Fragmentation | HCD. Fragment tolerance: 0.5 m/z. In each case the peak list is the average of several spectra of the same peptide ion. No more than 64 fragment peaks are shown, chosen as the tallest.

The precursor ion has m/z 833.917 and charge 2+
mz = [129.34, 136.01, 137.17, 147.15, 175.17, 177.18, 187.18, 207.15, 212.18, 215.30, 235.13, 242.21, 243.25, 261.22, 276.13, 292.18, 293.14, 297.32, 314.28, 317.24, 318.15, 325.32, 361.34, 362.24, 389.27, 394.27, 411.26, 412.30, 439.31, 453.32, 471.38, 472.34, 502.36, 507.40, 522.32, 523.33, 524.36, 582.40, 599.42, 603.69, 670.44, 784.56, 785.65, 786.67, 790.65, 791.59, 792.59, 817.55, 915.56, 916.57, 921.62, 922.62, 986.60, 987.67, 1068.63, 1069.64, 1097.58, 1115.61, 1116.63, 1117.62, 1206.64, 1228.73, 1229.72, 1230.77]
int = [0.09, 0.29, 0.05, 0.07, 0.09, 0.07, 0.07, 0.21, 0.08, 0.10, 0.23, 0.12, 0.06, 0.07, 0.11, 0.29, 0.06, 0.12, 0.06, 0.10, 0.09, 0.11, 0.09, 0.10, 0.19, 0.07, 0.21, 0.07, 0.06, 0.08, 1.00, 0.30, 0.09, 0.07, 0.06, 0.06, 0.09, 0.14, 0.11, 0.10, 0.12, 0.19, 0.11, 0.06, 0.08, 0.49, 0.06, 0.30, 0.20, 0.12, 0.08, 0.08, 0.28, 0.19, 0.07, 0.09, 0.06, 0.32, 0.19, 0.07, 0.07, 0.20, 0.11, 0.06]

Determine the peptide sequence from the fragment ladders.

At charge 2+, a precursor m/z of 833.917 gives a neutral mass of 1665.819 Da.

For the y series, read from the C-terminus and start from water plus a proton (19.018):
y1 147.15: +128.13 = K/Q
y3 317.24: +170.09 = a gap that fits A + V, or G + L/I (order open)
y5 471.38: +154.14 = a gap that fits G + P (order open)
y6 599.42: +128.04 = K/Q
y7 670.44: +71.02 = A
y8 784.56: +114.12 = N
y9 915.56: +131.00 = M
y10 986.60: +71.04 = A
y11 1115.61: +129.01 = E
y12 1228.73: +113.12 = L/I
Spacing between the final y ion and MH+: 438.10 = an unread stretch

Series: b; read from: N-terminus; start: a proton (1.007):
b ion 235.13: +234.12 = an unread stretch
b ion 292.18: +57.05 = G
b ion 439.31: +147.13 = F
b ion 1068.63: +629.32 = an unread stretch

Result: [gap 234.12]GFLEAMNA(K/Q)[gap 154.14][gap 170.09](K/Q), incomplete where a mass is shown. L stands for leucine or isoleucine, which have the same mass.

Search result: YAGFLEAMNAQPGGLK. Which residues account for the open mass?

- YA: calculated 234.100, observed 234.12
- PG: calculated 154.074, observed 154.14
- GL: calculated 170.106, observed 170.09
Total: 1665.818 Da calculated, 1665.819 Da from the precursor.

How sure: 0.99
Assignments: {"147.15": "y1", "317.24": "y3", "471.38": "y5", "599.42": "y6", "670.44": "y7", "784.56": "y8", "915.56": "y9", "986.60": "y10", "1115.61": "y11", "1228.73": "y12", "235.13": "b2", "292.18": "b3", "439.31": "b4", "1068.63": "b10", "242.21": "y2-H2O", "453.32": "y5-H2O", "582.40": "y6-NH3", "1097.58": "y11-H2O", "207.15": "a2", "411.26": "a4", "524.36": "a5", "472.34": "y5 13C", "785.65": "y8 13C", "916.57": "y9 13C", "987.67": "y10 13C", "1116.63": "y11 13C", "1229.72": "y12 13C"}